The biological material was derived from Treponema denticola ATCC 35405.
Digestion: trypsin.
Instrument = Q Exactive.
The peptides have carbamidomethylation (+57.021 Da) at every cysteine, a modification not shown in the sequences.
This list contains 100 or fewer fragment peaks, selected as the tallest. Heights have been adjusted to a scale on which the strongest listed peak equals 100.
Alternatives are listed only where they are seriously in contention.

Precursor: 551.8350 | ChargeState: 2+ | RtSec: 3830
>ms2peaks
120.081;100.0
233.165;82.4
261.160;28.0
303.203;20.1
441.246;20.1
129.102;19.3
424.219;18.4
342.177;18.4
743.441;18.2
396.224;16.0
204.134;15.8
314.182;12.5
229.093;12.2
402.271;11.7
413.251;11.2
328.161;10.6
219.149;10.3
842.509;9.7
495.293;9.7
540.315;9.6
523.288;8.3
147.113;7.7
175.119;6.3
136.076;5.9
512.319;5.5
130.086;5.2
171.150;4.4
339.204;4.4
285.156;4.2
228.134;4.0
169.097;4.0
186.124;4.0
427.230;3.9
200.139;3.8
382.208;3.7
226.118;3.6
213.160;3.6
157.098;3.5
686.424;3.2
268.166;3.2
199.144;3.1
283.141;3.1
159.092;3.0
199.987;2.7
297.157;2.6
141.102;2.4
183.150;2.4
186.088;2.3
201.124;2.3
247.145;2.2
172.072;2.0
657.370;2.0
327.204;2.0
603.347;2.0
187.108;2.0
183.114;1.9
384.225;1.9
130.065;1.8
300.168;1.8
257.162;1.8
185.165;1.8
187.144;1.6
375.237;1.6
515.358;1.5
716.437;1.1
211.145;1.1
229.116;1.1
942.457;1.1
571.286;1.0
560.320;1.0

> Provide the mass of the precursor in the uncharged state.
Subtract 1.00728 from the m/z and multiply the result by 2: 1101.655 Da.

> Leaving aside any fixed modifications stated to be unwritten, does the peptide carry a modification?
No modification to report.

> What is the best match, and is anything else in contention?
LFVGGNIVVGK
Confidence: 99%

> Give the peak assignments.
* 120.08 = imm(F)
* 129.10 = y(1)-H2O
* 130.09 = y(1)-NH3
* 147.11 = y(1)
* 157.10 = internal-VG
* 171.15 = internal-VV-CO
* 172.07 = internal-GN
* 185.17 = internal-IV-CO
* 186.12 = y(2)-H2O
* 187.11 = y(2)-NH3
* 199.14 = internal-VV
* 200.14 = internal-NI-CO
* 204.13 = y(2)
* 213.16 = internal-IV
* 219.15 = internal-FV-CO
* 228.13 = internal-NI
* 229.09 = internal-GGN
* 233.17 = a(2)
* 247.15 = internal-FV
* 261.16 = b(2)
* 285.16 = internal-GNI
* 303.20 = y(3)
* 327.20 = internal-NIV
* 328.16 = internal-VGGN
* 342.18 = internal-GGNI
* 384.23 = internal-GNIV
* 402.27 = y(4)
* 495.29 = y(10)^2+
* 515.36 = y(5)
* 571.29 = b(6)-NH3
* 686.42 = y(7)
* 743.44 = y(8)
* 842.51 = y(9)